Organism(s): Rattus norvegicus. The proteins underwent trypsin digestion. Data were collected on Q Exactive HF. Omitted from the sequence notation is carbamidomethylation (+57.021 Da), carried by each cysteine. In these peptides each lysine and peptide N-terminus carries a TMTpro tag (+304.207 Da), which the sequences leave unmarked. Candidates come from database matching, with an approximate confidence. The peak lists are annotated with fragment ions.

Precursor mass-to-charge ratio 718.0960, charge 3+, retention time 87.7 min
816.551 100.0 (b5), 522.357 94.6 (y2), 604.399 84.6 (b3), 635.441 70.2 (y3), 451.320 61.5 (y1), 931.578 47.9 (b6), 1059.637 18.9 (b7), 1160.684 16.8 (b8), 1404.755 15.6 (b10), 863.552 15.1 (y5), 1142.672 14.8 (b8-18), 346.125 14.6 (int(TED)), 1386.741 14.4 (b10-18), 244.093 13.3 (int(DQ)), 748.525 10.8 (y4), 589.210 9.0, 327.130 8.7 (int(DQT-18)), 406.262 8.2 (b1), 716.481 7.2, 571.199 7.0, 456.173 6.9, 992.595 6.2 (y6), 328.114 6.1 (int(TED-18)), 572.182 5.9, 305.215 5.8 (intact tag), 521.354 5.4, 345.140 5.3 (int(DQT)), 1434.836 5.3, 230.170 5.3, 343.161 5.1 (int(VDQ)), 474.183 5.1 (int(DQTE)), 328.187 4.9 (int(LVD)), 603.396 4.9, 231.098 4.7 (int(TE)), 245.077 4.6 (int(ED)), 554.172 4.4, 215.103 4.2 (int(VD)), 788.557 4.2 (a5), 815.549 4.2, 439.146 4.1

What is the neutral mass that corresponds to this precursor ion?
Mass (neutral) 2151.266 Da, computed as (m/z − 1.00728) × 3.

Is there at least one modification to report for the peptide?
No, none to report.

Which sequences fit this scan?
TVVLVDQTEDILAK - 99%

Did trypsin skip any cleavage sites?
It has none.